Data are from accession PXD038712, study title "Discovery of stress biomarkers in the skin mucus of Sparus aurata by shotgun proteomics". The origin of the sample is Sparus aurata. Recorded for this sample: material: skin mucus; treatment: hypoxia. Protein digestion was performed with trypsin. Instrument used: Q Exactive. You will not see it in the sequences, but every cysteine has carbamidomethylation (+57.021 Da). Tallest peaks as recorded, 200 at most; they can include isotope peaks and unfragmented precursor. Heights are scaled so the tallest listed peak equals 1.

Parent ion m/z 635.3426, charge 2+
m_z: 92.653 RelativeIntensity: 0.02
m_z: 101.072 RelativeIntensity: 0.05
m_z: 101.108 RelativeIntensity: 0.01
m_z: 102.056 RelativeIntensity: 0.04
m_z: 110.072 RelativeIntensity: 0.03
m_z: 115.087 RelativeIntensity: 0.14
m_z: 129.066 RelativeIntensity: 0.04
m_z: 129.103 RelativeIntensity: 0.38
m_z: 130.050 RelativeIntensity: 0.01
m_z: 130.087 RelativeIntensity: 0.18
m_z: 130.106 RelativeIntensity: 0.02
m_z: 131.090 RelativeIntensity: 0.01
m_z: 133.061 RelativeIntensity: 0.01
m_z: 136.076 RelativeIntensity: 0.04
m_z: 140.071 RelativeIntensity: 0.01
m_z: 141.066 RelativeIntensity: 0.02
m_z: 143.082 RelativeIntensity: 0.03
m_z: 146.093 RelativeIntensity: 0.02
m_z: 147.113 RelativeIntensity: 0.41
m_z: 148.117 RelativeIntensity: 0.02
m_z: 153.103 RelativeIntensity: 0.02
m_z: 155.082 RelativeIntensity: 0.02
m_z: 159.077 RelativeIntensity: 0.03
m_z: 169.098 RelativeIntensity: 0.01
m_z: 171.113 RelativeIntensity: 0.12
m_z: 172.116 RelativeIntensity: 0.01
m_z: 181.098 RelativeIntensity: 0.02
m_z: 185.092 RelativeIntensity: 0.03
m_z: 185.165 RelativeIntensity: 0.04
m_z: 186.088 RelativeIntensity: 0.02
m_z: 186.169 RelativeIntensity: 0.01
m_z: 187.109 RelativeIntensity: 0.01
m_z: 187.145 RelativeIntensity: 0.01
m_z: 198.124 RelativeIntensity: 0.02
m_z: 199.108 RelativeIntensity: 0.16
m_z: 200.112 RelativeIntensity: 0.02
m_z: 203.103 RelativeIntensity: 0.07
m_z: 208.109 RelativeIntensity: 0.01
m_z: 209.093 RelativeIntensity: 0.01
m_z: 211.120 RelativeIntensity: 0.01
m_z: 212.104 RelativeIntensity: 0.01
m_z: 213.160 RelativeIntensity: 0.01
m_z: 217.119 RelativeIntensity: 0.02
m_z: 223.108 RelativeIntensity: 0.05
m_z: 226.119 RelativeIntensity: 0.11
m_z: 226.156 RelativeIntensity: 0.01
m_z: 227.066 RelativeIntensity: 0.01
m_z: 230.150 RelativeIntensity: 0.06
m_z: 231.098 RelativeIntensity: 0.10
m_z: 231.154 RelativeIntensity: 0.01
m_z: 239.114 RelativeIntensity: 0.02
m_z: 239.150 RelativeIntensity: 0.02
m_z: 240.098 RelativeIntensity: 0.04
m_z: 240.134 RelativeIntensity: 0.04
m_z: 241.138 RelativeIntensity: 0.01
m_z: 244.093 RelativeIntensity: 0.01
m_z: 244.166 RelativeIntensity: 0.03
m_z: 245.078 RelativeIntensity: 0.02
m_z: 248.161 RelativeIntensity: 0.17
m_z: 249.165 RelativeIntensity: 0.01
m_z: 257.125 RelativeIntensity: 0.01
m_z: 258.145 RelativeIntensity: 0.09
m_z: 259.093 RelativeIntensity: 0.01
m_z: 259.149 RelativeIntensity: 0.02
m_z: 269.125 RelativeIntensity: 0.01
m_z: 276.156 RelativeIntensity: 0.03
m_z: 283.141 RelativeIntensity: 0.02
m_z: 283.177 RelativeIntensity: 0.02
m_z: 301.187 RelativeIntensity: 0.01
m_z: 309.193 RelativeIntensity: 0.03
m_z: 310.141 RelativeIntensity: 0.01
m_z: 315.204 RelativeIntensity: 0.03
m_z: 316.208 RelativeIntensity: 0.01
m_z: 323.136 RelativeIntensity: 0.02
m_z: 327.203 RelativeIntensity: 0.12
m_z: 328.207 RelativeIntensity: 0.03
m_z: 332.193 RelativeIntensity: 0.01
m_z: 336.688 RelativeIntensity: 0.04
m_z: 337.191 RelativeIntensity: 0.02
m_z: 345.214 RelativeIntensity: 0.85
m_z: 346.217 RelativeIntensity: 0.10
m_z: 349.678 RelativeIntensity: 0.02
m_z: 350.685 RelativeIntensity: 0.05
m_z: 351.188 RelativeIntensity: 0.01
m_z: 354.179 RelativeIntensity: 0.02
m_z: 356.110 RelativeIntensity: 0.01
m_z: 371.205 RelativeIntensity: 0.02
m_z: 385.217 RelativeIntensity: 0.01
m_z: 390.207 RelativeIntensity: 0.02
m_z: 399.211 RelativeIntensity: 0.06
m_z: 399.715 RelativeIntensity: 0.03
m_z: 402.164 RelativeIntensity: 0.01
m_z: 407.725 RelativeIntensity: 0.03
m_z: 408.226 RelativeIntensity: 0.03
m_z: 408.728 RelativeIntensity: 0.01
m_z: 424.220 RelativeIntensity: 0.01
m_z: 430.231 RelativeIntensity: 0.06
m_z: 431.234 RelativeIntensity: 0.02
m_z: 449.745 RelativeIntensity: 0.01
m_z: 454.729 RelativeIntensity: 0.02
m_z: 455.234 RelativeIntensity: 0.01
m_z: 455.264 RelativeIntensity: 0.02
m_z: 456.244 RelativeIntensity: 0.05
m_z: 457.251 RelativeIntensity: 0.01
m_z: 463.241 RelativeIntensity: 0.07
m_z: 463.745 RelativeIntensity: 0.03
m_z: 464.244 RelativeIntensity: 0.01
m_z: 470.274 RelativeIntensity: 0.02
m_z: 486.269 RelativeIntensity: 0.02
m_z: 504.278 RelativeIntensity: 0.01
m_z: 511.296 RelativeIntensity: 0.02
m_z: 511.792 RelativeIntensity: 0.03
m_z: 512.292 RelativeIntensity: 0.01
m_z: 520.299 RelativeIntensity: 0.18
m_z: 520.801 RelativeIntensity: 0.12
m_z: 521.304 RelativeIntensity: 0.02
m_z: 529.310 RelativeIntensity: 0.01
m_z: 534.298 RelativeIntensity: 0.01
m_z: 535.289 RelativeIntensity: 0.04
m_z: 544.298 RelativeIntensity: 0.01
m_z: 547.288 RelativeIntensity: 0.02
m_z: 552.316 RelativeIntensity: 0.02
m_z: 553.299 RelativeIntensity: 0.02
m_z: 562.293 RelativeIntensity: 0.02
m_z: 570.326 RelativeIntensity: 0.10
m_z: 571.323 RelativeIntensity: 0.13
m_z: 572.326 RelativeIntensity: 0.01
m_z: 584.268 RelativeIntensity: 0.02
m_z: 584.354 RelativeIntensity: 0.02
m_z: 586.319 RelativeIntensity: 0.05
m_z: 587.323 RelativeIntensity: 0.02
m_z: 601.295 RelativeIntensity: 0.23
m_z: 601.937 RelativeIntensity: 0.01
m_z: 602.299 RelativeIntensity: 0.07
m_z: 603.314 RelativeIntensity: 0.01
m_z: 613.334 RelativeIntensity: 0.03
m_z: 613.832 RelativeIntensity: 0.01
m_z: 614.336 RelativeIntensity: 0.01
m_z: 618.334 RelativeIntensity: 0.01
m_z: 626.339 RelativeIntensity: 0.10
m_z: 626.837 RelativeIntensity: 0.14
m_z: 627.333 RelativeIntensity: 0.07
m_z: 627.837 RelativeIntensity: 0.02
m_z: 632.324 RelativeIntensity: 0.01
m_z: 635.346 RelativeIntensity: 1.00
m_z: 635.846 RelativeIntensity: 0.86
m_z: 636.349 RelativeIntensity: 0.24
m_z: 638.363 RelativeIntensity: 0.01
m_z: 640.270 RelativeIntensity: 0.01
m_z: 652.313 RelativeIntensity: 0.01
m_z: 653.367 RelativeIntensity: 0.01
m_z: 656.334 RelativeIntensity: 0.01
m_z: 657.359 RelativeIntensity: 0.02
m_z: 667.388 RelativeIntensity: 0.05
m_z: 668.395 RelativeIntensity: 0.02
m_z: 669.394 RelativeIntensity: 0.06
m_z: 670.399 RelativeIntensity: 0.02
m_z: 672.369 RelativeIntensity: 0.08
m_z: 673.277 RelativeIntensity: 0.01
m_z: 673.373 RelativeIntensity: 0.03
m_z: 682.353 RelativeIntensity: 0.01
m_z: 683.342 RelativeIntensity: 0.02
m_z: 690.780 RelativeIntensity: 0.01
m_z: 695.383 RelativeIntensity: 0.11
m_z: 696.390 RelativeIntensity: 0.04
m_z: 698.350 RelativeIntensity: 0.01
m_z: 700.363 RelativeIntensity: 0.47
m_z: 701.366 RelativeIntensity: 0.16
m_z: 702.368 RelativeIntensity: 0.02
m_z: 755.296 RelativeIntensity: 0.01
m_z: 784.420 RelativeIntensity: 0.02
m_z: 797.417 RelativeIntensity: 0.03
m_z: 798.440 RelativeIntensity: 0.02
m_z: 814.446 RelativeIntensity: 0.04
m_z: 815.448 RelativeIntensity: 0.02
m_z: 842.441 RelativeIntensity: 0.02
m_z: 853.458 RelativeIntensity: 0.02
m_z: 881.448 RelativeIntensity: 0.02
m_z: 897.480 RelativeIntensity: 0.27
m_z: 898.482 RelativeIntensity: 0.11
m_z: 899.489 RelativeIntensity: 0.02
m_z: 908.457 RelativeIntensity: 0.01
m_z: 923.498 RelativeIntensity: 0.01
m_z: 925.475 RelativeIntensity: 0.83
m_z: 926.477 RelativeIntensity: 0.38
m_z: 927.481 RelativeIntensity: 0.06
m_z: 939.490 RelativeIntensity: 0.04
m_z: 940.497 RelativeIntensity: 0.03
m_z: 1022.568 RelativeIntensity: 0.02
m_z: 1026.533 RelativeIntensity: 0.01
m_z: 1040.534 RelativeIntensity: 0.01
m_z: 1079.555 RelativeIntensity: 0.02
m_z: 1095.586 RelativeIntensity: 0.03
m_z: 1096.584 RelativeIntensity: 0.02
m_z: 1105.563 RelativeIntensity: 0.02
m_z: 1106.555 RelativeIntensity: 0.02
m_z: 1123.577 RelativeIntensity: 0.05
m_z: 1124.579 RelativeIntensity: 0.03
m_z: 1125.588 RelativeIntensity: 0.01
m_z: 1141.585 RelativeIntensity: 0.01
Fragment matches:
147.113,y1+
248.161,y2+
345.214,y3+
570.326,y5+
669.394,y6+
784.420,y7+
520.299,y9++
231.098,b2+
486.269,b4+
601.295,b5+
700.363,b6+
350.685,b6++
797.417,b7+
399.211,b7++
925.475,b8+
463.241,b8++
1123.577,b10+
562.293,b10++
129.103,y1-H2O+
130.087,y1-NH3+
230.150,y2-H2O+
327.203,y3-H2O+
455.264,y4-H2O+
456.244,y4-NH3+
552.316,y5-H2O+
553.299,y5-NH3+
923.498,y8-NH3+
1022.568,y9-NH3+
511.296,y9-H2O++
511.792,y9-NH3++
584.268,b5-NH3+
682.353,b6-H2O+
683.342,b6-NH3+
390.207,b7-H2O++
908.457,b8-NH3+
454.729,b8-NH3++
1105.563,b10-H2O+
1106.555,b10-NH3+
203.103,a2+
672.369,a6+
897.480,a8+
1095.586,a10+
626.339,precursor-H2O++
626.837,precursor-NH3++
635.346,precursor++
171.113,internal-PT-CO
181.098,internal-PT-H2O
198.124,internal-PQ-CO
199.108,internal-PT
226.119,internal-PQ
371.205,internal-VRD
385.217,internal-EVR
424.220,internal-PQPT
470.274,internal-VRDV
101.072,imm. Q
101.108,imm. K
102.056,imm. E
130.106,y1-H2O+ iso1
131.090,y1-NH3+ iso1
148.117,y1+ iso1
172.116,internal-PT-CO iso1
200.112,internal-PT iso1
231.154,y2-H2O+ iso1
249.165,y2+ iso1
328.207,y3-H2O+ iso1
346.217,y3+ iso1
351.188,b6++ iso1
399.715,b7++ iso1
455.234,b8-NH3++ iso1
457.251,y4-NH3+ iso1
463.745,b8++ iso1
464.244,b8++ iso2
512.292,y9-NH3++ iso1
520.801,y9++ iso1
521.304,y9++ iso2
602.299,b5+ iso1
627.333,precursor-NH3++ iso1
627.837,precursor-NH3++ iso2
635.846,precursor++ iso1
636.349,precursor++ iso2
670.399,y6+ iso1
673.373,a6+ iso1
701.366,b6+ iso1
702.368,b6+ iso2
898.482,a8+ iso1
899.489,a8+ iso2
926.477,b8+ iso1
927.481,b8+ iso2
1096.584,a10+ iso1
1124.579,b10+ iso1
1125.588,b10+ iso2
Putative peptide: TEVRDVPQPTK, almost certain
Formula: C54H92N16O19
Error: -1.4 ppm
Matched intensity: 79%
Bonds covered: 8 of 10
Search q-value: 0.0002
Protein match: POF1B helix-loop-helix domain-containing protein (pof1b, A0A671VMM5)
Residues: 39-49
Observed mass: 1268.671 Da